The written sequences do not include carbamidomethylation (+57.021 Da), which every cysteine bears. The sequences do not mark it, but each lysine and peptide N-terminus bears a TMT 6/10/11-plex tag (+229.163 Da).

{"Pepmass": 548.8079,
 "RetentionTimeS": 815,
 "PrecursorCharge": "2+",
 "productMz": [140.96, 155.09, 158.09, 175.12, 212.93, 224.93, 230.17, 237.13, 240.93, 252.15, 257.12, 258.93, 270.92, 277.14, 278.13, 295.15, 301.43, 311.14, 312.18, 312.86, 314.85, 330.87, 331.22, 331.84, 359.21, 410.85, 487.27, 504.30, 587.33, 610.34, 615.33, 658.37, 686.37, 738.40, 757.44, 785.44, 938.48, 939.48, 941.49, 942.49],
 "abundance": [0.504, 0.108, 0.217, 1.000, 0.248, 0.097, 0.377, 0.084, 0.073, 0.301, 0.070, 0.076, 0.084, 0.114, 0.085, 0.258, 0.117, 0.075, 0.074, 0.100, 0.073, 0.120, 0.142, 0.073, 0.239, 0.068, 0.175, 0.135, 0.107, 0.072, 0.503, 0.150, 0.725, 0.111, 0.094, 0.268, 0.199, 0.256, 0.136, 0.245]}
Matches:
1) EQQAVHR 99%
Formula: C43[13C]4H78N15[15N]O14 | Bond coverage: 6 of 6 | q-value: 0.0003 | Source protein: MKIAA1400 protein (Pcdh10, Q80TE2) | Residues: 250-256 | Neutral mass: 1095.601 Da | Residues the ladder does not order: none
Annotated peaks:
y1-NH3: 158.09
y1: 175.12
intact tag: 230.17
int(VH): 237.13
int(QQ): 257.12
y2-NH3: 295.15
y2: 312.18
a1: 331.22
b1: 359.21
b2: 487.27
a3: 587.33
y5: 610.34
b3: 615.33
a4: 658.37
b4: 686.37
y6: 738.40
a5: 757.44
b5: 785.44

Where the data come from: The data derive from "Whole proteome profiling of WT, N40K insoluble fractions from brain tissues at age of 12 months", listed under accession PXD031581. Taxonomy: Mus musculus. Sample details: run type: fraction series; material: hippocampus; time: 12 months of age; extract: RIPA-insoluble fraction (8 M urea, 2% SDS); tmt mix: wild type and N40K transgenic; fraction: 15. Protein digestion was performed with trypsin. Setup: Q Exactive HF, HCD.